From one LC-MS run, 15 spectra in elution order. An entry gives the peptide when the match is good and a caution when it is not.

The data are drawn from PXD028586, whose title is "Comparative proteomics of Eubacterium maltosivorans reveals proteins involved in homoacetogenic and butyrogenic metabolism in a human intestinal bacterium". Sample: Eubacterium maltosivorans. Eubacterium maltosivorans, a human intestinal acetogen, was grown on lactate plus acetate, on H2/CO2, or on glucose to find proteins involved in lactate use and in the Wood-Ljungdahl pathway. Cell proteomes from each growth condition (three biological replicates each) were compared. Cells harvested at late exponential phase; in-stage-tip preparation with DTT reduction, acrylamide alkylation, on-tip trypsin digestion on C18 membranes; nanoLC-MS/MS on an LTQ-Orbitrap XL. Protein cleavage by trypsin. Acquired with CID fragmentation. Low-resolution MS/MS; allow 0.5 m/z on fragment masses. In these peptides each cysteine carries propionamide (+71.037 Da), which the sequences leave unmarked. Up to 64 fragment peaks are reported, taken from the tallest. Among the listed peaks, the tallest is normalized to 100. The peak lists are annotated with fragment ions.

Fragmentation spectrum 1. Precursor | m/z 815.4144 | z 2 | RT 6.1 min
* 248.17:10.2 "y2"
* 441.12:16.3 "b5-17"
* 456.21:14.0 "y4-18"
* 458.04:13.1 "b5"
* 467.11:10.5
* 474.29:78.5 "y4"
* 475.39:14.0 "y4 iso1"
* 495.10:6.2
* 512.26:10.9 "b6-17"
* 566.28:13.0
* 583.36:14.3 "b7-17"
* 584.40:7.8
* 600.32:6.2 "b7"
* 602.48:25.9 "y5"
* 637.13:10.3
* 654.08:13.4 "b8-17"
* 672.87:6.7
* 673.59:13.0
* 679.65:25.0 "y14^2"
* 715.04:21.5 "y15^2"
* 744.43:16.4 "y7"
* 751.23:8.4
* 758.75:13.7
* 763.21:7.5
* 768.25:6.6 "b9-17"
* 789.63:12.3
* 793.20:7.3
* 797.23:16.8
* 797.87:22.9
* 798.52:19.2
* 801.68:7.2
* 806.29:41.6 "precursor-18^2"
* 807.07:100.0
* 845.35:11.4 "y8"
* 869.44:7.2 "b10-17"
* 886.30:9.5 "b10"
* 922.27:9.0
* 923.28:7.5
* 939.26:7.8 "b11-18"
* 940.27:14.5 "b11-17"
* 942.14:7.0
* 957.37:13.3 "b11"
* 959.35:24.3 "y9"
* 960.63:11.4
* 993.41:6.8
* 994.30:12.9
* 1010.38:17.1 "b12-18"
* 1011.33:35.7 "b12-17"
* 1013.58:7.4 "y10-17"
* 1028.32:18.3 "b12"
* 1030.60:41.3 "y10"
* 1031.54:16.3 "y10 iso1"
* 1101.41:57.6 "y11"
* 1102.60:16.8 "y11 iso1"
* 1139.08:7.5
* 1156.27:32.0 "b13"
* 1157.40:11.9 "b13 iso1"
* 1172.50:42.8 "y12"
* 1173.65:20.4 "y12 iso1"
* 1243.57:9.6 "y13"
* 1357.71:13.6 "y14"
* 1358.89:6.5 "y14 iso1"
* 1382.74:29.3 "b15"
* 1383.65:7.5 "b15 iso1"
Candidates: {"NSANAAAANTAAKPETK": "secure"}
Monoisotopic mass: 1628.8118 Da
Mass error: +1.5 ppm
Bond coverage: 13 of 16
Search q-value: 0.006

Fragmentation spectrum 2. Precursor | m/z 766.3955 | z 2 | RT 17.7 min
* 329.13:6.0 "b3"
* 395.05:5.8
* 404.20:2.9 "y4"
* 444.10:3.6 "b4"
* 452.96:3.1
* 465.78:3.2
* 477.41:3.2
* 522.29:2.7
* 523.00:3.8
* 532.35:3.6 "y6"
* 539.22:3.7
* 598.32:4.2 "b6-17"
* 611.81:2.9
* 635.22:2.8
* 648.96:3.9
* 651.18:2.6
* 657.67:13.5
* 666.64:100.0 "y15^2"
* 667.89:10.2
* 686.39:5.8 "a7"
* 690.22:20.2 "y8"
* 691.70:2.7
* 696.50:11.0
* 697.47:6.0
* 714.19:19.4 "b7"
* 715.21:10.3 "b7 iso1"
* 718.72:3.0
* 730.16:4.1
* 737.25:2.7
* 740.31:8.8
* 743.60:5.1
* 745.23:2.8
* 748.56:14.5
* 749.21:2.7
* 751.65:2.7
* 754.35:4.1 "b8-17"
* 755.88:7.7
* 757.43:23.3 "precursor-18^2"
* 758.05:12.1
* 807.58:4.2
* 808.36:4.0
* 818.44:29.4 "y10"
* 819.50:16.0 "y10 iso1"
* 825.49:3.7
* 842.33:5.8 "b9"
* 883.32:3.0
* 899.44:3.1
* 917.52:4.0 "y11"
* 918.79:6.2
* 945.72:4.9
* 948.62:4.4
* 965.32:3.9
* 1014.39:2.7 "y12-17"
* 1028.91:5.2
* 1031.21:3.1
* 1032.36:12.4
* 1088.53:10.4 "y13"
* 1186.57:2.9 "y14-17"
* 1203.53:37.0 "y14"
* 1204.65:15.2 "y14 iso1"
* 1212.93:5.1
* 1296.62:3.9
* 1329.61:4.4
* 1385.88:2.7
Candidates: {"SIQN(+0.98)GNVGAGTGATVGK": "secure"}
Monoisotopic mass: 1530.7638 Da
Mass error: +8.3 ppm
Bond coverage: 8 of 16
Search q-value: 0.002

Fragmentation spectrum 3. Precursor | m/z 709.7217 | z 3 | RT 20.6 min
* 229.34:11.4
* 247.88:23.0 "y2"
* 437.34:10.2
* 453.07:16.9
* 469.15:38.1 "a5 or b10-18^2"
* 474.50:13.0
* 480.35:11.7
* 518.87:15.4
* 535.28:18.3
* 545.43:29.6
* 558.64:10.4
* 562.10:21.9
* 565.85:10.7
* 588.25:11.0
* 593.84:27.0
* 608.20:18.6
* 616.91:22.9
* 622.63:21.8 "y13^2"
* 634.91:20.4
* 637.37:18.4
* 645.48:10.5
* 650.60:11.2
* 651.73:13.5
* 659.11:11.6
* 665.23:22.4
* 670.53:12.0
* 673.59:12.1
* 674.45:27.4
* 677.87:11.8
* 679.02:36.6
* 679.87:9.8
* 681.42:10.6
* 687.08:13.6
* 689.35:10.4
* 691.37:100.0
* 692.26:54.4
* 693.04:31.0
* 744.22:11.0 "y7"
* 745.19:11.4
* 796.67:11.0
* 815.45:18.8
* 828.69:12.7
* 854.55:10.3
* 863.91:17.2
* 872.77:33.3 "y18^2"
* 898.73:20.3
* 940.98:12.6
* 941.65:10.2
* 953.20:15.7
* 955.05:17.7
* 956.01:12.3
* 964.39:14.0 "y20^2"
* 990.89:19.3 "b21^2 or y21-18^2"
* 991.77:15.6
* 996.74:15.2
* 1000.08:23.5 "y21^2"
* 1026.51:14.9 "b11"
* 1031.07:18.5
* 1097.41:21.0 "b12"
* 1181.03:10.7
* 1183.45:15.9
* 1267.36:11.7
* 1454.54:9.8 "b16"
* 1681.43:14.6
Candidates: {"KAAILNSAN(+0.98)AAAANTAAKPETK": "favoured", "KAAILN(+0.98)SANAAAANTAAKPETK": "outside chance"}
The doubt is over which residue is modified.

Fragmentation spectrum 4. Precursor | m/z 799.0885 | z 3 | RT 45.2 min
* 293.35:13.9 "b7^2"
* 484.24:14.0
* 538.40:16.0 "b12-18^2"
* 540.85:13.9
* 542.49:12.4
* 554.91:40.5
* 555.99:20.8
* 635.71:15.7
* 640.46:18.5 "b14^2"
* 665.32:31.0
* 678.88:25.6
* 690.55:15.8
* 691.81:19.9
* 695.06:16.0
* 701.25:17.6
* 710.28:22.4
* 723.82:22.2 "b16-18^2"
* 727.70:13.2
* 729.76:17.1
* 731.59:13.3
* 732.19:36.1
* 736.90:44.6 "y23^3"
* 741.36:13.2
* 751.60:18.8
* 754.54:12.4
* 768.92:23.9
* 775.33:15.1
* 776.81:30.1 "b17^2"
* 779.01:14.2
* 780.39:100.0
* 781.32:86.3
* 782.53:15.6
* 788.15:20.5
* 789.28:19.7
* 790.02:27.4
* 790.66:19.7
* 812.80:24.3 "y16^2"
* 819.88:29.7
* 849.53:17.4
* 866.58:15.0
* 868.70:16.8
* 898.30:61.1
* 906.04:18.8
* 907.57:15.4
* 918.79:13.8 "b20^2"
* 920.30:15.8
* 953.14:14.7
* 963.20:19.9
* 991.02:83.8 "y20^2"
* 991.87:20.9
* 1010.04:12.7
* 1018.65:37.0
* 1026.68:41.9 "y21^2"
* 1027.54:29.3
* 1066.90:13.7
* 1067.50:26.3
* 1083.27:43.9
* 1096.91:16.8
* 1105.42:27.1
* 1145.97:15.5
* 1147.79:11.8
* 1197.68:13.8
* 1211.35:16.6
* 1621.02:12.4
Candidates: {"SVGVAGNADGHKVSGQSAVDINLAK at M+1": "uncertain", "SVGVAGNADGHKVSGQSAVDIN(+0.98)LAK": "outside chance"}
Either deamidation, or the instrument picked a heavier isotope.

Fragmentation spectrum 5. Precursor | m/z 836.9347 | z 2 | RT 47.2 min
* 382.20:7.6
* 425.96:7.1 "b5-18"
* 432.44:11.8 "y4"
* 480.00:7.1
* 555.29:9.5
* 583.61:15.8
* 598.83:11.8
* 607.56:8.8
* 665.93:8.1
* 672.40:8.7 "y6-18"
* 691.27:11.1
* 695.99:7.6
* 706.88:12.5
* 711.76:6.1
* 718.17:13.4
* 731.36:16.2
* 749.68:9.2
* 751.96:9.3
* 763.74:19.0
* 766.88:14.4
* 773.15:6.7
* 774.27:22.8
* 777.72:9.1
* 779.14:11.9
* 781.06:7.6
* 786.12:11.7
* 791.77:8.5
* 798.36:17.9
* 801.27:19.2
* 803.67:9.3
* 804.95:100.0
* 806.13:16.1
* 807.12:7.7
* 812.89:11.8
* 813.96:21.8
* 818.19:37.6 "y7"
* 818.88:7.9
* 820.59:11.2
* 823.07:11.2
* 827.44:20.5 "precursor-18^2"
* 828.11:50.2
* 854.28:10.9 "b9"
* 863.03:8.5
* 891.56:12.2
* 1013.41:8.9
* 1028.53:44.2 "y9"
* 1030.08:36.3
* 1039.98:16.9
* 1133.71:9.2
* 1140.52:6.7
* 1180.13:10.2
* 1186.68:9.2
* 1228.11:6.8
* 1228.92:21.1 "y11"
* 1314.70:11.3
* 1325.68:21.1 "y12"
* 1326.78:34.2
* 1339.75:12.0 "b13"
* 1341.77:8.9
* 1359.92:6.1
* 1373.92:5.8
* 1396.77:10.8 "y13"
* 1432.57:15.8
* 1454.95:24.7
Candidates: {"M(+15.99)GAAPSIPLKEEVDAK at M+1": "secure"}
Monoisotopic mass: 1670.8549 Da
Bond coverage: 7 of 15
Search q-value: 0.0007

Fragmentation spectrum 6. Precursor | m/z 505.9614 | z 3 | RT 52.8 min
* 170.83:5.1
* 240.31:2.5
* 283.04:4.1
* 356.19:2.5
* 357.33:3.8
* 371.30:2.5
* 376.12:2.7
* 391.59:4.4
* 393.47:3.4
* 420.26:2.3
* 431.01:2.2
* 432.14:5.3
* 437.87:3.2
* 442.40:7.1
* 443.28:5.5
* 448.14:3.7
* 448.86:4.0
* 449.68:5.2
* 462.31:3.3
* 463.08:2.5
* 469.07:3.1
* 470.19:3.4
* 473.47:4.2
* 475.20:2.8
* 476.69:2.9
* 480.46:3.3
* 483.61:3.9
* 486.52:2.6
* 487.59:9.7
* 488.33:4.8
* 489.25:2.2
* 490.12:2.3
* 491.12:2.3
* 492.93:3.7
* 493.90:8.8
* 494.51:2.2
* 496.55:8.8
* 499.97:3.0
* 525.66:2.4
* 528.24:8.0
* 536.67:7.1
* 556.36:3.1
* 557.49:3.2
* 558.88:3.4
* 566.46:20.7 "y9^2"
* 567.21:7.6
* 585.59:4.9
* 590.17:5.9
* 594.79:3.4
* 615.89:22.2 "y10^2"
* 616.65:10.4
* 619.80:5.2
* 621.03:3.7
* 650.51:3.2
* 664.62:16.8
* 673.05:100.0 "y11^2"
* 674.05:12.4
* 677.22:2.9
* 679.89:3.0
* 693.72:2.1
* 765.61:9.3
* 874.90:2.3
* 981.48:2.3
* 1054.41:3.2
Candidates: {"GLNVEEVTELRKK at M+1": "favoured"}

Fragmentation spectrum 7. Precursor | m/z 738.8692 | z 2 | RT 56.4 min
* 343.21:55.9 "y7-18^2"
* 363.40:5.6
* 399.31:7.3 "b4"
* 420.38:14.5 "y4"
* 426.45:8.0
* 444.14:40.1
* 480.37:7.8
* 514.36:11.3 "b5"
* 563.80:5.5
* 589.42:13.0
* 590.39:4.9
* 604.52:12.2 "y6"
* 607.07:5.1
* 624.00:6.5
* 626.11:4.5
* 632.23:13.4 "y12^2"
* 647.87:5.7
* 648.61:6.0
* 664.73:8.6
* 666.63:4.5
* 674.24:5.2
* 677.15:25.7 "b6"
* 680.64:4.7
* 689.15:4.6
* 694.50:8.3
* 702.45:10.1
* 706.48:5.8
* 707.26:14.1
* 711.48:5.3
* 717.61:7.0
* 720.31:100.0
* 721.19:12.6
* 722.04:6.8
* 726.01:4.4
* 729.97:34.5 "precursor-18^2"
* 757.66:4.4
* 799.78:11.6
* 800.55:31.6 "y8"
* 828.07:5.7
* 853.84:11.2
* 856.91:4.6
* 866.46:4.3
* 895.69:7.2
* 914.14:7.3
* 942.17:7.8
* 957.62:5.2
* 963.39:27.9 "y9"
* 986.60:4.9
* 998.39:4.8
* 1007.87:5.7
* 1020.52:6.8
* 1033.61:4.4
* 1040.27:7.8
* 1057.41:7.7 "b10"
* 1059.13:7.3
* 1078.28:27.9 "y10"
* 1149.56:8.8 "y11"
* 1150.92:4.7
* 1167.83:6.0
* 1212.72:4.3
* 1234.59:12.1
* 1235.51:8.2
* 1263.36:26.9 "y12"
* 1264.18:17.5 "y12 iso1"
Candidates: {"NVNADYPVALGDTK": "secure"}
Monoisotopic mass: 1475.7256 Da
Mass error: -1.2 ppm
Bond coverage: 7 of 13
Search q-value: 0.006

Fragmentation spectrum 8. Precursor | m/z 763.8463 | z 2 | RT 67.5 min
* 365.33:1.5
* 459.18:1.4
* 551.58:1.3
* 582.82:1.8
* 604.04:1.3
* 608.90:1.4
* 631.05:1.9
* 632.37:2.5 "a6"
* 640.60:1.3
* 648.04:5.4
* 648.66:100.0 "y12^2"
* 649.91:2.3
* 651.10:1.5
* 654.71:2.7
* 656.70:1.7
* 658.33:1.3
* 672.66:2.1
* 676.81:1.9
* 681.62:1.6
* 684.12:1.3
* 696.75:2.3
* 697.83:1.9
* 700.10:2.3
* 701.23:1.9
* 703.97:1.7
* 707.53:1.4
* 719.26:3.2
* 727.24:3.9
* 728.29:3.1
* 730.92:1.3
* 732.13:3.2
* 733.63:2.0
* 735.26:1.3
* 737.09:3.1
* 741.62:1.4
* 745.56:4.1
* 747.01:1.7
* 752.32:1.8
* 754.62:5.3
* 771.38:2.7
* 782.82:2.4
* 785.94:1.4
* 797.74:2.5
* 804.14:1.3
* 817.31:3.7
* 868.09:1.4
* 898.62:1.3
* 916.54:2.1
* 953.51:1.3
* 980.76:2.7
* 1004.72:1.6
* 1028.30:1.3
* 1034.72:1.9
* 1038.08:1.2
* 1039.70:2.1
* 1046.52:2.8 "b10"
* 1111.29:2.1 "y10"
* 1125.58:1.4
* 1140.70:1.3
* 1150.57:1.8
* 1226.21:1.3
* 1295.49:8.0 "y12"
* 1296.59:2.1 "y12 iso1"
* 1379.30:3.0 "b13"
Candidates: {"TEPSMNDSAIDFAK at M+1": "uncertain"}

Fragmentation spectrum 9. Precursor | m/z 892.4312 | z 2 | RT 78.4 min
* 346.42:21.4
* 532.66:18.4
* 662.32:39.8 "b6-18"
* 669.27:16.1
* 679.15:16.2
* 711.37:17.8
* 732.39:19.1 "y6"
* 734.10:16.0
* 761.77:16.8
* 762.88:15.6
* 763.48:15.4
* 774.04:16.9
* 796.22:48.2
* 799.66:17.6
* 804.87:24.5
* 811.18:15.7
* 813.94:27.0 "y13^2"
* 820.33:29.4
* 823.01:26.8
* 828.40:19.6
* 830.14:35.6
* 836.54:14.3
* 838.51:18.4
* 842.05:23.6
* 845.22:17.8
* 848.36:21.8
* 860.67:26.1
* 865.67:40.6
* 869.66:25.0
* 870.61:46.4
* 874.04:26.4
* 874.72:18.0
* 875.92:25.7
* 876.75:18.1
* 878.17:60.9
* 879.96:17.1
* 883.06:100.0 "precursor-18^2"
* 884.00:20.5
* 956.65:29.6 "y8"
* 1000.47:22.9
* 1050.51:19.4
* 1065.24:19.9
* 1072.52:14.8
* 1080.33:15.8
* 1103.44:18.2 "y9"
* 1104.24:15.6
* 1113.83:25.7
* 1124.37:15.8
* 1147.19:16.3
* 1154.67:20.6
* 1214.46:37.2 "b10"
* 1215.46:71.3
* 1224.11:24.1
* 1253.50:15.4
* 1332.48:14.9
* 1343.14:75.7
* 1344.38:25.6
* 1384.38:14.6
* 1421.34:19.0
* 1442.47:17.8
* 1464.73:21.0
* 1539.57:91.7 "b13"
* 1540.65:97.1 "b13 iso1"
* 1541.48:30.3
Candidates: {"GVYTMQFSHYEPVPK at M+1": "uncertain", "GVYTMQ(+0.98)FSHYEPVPK": "outside chance"}
Either deamidation, or the instrument picked a heavier isotope.

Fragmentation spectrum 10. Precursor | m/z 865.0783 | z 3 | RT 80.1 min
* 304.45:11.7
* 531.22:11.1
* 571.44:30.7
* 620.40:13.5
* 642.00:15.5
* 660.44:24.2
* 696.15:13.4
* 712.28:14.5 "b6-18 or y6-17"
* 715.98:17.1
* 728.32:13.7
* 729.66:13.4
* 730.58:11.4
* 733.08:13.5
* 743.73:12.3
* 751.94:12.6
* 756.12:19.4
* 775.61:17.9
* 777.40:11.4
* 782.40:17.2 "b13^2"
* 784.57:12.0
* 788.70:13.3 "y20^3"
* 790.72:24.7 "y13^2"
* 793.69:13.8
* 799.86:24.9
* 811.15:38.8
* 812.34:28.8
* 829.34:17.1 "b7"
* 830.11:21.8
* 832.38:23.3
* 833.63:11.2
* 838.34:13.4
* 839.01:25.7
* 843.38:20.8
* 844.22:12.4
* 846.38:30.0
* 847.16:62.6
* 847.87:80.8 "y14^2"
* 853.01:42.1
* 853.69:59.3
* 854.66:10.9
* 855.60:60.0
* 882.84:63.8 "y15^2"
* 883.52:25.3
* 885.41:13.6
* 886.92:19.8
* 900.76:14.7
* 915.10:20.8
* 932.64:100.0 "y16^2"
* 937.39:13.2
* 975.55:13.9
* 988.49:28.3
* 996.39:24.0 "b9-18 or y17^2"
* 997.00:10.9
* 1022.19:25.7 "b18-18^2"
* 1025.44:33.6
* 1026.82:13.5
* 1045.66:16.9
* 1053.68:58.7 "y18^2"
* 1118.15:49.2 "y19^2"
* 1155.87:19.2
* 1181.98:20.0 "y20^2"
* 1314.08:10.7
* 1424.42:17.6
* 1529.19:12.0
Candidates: {"ETQENQVANWEYATTVPVKDDR": "probable"}
Monoisotopic mass: 2592.2092 Da
Mass error: +1.5 ppm
Bond coverage: 8 of 21
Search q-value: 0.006

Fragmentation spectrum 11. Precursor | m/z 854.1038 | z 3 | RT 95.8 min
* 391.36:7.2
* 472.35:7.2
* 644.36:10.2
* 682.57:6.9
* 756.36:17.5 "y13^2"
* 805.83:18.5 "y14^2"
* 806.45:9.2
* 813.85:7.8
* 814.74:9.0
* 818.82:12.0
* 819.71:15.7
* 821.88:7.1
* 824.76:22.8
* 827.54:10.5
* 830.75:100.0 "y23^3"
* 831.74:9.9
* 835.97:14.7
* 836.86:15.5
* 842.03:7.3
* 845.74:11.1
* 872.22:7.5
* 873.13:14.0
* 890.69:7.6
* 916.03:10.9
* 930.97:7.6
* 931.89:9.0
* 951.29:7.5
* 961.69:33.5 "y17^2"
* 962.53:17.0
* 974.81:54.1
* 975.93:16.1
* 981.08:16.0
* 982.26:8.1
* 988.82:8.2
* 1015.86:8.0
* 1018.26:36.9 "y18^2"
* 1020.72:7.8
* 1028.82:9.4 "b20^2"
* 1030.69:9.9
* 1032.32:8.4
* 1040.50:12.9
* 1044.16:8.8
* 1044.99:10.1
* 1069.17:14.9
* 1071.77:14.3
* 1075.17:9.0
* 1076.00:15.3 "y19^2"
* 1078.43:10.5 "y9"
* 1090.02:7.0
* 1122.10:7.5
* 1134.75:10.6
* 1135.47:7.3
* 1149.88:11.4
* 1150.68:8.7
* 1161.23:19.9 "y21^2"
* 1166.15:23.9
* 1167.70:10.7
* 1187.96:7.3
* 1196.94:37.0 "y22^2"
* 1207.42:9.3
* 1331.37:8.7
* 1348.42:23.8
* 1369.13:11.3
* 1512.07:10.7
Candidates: {"APAGNDLPTIVYGVNEETLTKDDK": "secure"}
Monoisotopic mass: 2559.2704 Da
Mass error: +7.5 ppm
Bond coverage: 10 of 23
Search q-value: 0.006

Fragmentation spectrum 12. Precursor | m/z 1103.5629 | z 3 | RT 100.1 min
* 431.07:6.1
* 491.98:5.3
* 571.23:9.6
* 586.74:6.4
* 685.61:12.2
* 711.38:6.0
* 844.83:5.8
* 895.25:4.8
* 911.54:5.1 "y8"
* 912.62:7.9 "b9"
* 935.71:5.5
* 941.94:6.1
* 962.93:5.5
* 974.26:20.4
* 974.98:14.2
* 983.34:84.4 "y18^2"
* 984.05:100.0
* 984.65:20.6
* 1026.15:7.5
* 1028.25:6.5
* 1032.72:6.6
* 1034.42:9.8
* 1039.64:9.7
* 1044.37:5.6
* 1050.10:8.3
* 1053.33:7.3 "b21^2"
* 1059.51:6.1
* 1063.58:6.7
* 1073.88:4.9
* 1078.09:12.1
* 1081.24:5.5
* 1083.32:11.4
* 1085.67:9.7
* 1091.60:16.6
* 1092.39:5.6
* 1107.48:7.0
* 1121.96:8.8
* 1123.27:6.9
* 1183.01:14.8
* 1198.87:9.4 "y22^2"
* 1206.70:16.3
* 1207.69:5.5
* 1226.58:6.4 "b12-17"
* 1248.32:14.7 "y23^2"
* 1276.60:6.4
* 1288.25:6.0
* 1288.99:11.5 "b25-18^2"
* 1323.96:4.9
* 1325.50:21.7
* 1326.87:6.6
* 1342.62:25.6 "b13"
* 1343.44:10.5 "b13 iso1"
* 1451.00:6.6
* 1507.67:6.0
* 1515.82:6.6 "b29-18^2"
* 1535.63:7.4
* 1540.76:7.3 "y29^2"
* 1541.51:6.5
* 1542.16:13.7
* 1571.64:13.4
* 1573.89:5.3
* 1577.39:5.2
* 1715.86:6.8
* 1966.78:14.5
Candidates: {"QVGGDKVEVSMLVPPGAESHSYEPTPQDIIK at M+1": "uncertain"}

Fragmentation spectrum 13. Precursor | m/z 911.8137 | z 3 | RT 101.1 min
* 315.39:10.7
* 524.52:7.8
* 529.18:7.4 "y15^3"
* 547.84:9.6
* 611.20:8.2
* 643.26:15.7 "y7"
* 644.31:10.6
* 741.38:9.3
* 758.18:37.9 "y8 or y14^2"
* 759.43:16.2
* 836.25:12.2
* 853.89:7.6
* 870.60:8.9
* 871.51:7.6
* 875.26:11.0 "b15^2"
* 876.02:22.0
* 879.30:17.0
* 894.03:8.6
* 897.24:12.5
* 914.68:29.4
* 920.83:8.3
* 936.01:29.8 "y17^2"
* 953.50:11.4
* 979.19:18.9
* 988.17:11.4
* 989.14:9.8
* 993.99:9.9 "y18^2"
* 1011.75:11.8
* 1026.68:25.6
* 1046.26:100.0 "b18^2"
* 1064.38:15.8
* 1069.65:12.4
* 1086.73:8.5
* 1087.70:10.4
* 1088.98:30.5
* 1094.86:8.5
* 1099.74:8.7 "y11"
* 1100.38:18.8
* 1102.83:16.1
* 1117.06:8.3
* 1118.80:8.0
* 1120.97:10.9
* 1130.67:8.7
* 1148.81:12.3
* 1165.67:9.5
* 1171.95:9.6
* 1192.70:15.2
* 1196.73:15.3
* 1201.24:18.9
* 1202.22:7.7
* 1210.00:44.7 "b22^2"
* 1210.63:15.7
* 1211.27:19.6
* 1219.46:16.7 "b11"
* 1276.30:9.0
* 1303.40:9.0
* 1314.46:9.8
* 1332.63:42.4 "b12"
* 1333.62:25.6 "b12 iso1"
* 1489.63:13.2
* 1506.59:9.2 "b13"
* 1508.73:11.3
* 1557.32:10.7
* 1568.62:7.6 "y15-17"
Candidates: {"EALSYAIDREAICKDLLN(+0.98)GTAVPAK": "probable"}
Monoisotopic mass: 2732.4055 Da
Mass error: +5.0 ppm
Bond coverage: 10 of 24
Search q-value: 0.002

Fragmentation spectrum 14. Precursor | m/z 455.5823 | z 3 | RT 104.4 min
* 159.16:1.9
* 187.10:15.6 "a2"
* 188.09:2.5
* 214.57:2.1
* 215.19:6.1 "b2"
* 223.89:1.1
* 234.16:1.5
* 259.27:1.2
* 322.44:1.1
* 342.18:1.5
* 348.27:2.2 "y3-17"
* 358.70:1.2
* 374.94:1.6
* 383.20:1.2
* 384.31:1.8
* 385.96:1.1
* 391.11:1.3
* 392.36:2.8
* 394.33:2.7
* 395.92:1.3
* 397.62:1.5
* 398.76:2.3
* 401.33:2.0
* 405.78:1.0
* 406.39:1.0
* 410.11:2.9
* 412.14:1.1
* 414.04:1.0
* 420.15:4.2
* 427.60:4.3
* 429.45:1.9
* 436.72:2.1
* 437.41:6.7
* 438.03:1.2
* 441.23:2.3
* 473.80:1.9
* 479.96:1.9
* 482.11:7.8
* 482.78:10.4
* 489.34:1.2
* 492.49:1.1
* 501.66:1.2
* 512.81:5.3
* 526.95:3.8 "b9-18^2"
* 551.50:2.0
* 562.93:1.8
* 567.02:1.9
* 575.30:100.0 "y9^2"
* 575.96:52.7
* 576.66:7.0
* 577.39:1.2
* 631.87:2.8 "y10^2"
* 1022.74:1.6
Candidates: {"TLWPFPEKAFK at M+1": "outside chance"}

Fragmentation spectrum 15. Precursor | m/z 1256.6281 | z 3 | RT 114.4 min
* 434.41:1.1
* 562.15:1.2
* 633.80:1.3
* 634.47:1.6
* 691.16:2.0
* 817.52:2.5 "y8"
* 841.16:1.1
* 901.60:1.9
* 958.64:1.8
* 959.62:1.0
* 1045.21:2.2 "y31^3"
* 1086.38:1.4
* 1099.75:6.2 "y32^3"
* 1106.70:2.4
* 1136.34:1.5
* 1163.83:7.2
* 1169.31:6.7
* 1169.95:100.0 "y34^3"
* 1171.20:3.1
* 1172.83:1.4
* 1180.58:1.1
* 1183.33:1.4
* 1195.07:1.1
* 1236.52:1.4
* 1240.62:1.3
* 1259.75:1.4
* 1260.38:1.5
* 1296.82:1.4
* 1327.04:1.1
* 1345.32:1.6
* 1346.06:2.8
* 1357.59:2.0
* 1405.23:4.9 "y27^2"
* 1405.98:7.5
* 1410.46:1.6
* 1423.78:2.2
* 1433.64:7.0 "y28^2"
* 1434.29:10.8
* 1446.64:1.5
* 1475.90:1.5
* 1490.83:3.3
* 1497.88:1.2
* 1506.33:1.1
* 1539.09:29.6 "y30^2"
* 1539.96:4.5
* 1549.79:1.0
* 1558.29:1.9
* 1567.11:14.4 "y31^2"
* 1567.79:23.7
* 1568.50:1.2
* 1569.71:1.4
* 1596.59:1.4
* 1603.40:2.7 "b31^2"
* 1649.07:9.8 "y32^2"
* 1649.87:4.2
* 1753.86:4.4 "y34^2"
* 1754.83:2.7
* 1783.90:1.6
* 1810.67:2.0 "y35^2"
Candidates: {"FLPLYGPLGPGAQSVVVDSSDKDESFEDGVVQTTGR at M+1": "probable"}
Monoisotopic mass: 3765.8374 Da
Bond coverage: 9 of 35